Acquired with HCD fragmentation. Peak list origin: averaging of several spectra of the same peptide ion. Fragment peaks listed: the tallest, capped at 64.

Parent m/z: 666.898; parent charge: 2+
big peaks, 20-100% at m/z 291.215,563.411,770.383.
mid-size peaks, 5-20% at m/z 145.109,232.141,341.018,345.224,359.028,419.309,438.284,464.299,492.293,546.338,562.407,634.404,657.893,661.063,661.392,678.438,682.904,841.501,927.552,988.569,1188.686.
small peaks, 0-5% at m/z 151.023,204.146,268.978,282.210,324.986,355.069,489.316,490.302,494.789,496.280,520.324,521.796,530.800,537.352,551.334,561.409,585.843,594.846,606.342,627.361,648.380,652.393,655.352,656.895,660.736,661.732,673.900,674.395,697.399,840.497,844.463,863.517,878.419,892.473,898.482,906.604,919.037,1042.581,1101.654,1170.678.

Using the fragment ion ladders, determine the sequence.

A precursor at m/z 666.898 with charge 2+ means a neutral mass of 1331.781 Da.

From the C-terminus, the y series, with water plus one proton (19.018) as its origin:
y1 291.215: +272.197 = K(+144.10)
y2 563.411: +272.196 = K(+144.10)
y3 678.438: +115.027 = D
y4 841.501: +163.063 = Y
y5 988.569: +147.068 = F
y6 1101.654: +113.085 = L/I
Step from the last y ion to MH+: 231.13 = S with the terminal +144.10

Series: b; read from: N-terminus; start: a proton (1.007):
b1 232.141: +231.134 = S with the terminal +144.10
b2 345.224: +113.083 = L/I
b3 492.293: +147.069 = F
b4 655.352: +163.059 = Y
b5 770.383: +115.031 = D
b6 1042.581: +272.198 = K(+144.10)
Difference between MH+ less water and the last b ion: 272.20 = K(+144.10)

So the match is [iTRAQ4plex]-SLFYDK[iTRAQ4plex]K[iTRAQ4plex], and its mass works out to 1331.781 Da. The mass differences alone cannot distinguish L from I.

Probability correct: 99%
Labelled peaks: 563.411: y2 | 770.383: b5 | 291.215: y1 | 657.893: prec-H2O 2+ | 841.501: y4 | 678.438: y3 | 988.569: y5 | 145.109: cleaved tag | 492.293: b3 | 464.299: a3 | 232.141: b1 | 345.224: b2 | 551.334: y6 2+ | 1101.654: y6 | 627.361: a4 | 655.352: b4 | 204.146: a1 | 494.789: y5 2+ | 1042.581: b6 | 521.796: b6 2+